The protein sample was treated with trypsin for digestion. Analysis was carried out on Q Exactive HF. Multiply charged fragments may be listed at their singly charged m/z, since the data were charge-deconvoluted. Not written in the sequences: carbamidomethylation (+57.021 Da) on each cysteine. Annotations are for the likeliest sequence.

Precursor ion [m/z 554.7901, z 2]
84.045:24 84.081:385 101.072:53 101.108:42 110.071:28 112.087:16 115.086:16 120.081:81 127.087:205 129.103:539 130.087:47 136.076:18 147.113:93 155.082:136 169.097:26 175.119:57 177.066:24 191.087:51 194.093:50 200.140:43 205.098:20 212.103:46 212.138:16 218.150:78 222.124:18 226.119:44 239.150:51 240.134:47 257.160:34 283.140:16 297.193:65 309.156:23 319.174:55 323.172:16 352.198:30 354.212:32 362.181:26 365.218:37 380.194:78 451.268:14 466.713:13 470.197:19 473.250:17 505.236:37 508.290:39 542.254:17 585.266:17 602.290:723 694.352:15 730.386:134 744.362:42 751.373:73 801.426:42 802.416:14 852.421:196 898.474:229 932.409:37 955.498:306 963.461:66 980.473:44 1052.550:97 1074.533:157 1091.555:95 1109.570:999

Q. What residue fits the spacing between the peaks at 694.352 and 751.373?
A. Observed difference: 57.021. Matching residue: glycine (G). Residue mass: 57.021.

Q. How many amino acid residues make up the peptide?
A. Its length is 11 residues.

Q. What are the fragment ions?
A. 147.11 y1+ +K, 218.15 y2+ +A, 365.22 y3+ +F, 694.35 y7+, 751.37 y8+ +G, 852.42 y9+ +T, 980.47 y10+ +Q, 257.16 b2+ +KQ, 744.36 b8+, 129.10 y1-H2O+, 130.09 y1-NH3+, 200.14 y2-H2O+, 963.46 y10-NH3+, 239.15 b2-H2O+, 240.13 b2-NH3+, 542.25 b6-NH3+, 101.11 a1+, 84.05 imm Q-NH3, 84.08 imm K-NH3, 101.07 imm Q, 120.08 imm F

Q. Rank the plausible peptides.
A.
1. KQTGGSGQFAK - very high